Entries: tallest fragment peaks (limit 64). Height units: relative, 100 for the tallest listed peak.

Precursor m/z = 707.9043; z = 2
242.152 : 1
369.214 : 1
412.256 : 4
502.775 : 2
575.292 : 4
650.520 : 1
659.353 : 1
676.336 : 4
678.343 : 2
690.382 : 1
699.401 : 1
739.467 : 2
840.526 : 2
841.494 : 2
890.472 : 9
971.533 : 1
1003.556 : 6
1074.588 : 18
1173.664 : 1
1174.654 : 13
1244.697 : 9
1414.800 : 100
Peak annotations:
y4: 575.292
y5 +T: 676.336
y6 +K(+86.04): 890.472
y7 +I: 1003.556
y8 +A: 1074.588
y9 +V: 1173.664
y10 +A: 1244.697
b3 +GIA: 242.152
b5 +VA: 412.256
b7 +IK(+86.04): 739.467
b8 +T: 840.526
precursor-NH3²⁺: 699.401
precursor: 1414.800
Possible peptides:
1. GIAVAIK(+86.04)TYHQK	0.90
Modifications: hydroxyisobutyrylation on K7 | Formula: C65H107N17O18 | Calculated monoisotopic mass: 1413.7980 Da | Intensity explained: 87% | Bonds covered: 7 of 11 | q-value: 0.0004 | Source protein: 3-hydroxyacyl-CoA dehydrogenase type-2 (Hsd17b10, O08756) | Position in protein: 93-104 | Taxon: Mus musculus | Measured neutral mass: 1413.794 Da | Peptide ends: one end was not made by the enzyme | Stretches of unproven order: G1-I2, Y9-K12

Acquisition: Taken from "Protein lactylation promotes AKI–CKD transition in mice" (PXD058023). Sampled organism(s): Mus musculus. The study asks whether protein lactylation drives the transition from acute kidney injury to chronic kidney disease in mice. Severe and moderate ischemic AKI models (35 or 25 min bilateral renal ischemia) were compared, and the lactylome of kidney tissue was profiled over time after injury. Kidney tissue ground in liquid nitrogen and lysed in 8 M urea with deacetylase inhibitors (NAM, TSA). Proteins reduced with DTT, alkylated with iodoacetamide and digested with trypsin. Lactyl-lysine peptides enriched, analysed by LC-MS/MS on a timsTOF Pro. Conditions of this sample: material: kidney. Peptides were generated by digestion with trypsin. Measured on timsTOF Pro. Charge deconvolution was applied to those fragments whose charge was readable.